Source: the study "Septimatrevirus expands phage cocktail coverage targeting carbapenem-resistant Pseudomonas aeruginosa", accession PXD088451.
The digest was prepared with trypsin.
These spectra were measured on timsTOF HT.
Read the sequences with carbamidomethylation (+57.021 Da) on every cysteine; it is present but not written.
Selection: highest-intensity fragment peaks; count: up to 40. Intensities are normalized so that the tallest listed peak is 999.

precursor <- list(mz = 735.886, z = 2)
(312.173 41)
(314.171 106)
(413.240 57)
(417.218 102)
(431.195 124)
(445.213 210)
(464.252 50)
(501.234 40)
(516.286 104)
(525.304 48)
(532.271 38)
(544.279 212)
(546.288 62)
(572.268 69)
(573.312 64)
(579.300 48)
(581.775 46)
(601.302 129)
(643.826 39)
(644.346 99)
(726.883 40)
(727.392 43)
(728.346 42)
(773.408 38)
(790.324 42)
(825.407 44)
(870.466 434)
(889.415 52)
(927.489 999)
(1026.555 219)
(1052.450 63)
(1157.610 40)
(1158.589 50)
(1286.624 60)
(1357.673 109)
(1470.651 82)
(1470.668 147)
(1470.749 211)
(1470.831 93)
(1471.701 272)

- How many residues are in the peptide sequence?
  Peptide length = 14 residues.

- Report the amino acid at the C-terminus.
  Arginine (R)

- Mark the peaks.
  y4: 532.271
y7 +GAL: 773.408
y8 +P: 870.466
y9 +G: 927.489
y9(2+): 464.252
y10 +V: 1026.555
y11 +M: 1157.610
y11(2+): 579.300
y12 +E: 1286.624
y12(2+): 643.826
y13 +A: 1357.673
b3 +LAE: 314.171
b4 +M: 445.213
b5 +V: 544.279
b6 +G: 601.302
a4: 417.218
a5: 516.286
precursor-H2O(2+): 726.883
AEMV internal: 431.195

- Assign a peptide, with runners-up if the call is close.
  - LAEMVGPGALEIDR (confidence 99%)

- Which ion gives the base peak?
  The ion y9 accounts for m/z 927.489: the last 9 residues (GPGALEIDR), charge 1+.